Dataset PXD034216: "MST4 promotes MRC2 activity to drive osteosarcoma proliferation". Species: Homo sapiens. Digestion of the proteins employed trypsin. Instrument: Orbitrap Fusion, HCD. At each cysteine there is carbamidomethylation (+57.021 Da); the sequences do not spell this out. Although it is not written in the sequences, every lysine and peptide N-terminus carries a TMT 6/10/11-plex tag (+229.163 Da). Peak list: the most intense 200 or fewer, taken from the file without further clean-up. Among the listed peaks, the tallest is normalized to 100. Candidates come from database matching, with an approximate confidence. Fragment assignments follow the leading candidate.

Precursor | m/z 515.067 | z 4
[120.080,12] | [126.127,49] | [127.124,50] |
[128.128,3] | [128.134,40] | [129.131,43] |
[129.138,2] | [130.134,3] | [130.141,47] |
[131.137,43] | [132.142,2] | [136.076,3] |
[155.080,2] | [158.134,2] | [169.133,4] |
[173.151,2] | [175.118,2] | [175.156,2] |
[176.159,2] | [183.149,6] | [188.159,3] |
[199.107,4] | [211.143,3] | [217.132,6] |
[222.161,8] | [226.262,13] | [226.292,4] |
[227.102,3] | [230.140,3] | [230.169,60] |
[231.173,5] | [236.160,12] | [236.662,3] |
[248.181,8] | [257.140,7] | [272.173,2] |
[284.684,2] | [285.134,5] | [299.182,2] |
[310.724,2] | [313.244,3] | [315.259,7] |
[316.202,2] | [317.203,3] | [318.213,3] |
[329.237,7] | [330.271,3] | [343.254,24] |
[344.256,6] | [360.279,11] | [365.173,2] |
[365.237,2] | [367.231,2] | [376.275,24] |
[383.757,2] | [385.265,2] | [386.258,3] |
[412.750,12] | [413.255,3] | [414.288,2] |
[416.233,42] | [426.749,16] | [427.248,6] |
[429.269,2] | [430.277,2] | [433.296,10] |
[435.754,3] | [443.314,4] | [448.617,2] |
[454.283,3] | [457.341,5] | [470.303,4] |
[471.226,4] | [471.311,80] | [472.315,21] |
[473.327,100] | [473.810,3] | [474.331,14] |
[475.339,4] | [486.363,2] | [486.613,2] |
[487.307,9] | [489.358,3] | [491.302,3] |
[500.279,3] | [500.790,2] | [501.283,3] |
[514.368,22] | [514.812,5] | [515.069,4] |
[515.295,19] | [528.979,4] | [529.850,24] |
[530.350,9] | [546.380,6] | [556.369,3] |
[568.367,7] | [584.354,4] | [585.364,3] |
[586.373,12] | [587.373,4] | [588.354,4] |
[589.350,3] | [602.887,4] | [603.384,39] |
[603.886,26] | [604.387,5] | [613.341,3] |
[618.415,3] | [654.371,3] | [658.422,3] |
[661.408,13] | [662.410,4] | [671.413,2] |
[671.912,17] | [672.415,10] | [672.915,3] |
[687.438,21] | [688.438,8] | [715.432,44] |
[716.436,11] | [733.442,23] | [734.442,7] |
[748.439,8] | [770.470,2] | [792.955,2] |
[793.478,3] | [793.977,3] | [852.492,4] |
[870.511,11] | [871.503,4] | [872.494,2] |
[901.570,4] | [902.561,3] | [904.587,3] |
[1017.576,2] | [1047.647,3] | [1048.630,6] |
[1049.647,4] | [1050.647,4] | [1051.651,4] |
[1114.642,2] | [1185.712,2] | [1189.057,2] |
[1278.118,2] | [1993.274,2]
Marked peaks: [(120.080, "immonium F"), (126.127, "tag reporter"), (127.124, "tag reporter"), (128.128, "tag reporter"), (128.134, "tag reporter"), (129.131, "tag reporter"), (129.138, "tag reporter"), (130.134, "tag reporter"), (130.141, "tag reporter"), (131.137, "tag reporter"), (132.142, "tag reporter isotope"), (230.169, "tag ion"), (231.173, "tag ion isotope"), (257.140, "int. FH-28"), (285.134, "int. FH"), (315.259, "a1"), (343.254, "b1"), (344.256, "b1 isotope"), (376.275, "y1"), (426.749, "b5^2+"), (427.248, "b5^2+ isotope"), (443.314, "a2"), (454.283, "b2-17"), (471.311, "b2"), (472.315, "b2 isotope"), (473.327, "y2"), (474.331, "y2 isotope"), (475.339, "y2 2nd isotope"), (500.279, "b6^2+"), (515.069, "p^4+"), (528.979, "b9^3+"), (529.850, "y5^2+"), (530.350, "y5^2+ isotope"), (568.367, "b3"), (586.373, "int. IKD"), (587.373, "int. IKD isotope"), (588.354, "y3"), (603.384, "y6^2+"), (603.886, "y6^2+ isotope"), (604.387, "y6^2+ 2nd isotope"), (618.415, "int. FIK"), (671.912, "y7^2+"), (672.415, "y7^2+ isotope"), (672.915, "y7^2+ 2nd isotope"), (687.438, "a4"), (688.438, "a4 isotope"), (715.432, "b4"), (716.436, "b4 isotope"), (733.442, "int. FIKD"), (734.442, "int. FIKD isotope"), (852.492, "b5")]
Possible sequences:
1. IQPFHFIKDPK: 99%
Chemical formula: C91[13C]12H160N19[15N]3O21 | Theoretical neutral mass: 2056.2442 Da | Matched intensity: 69% | Bonds covered: 9 of 10 | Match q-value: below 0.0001 | Protein: F-box only protein 22 (FBXO22, Q8NEZ5) | Location: 187-197 | Measured neutral mass: 2056.239 Da | Stretches of unproven order: I7-K8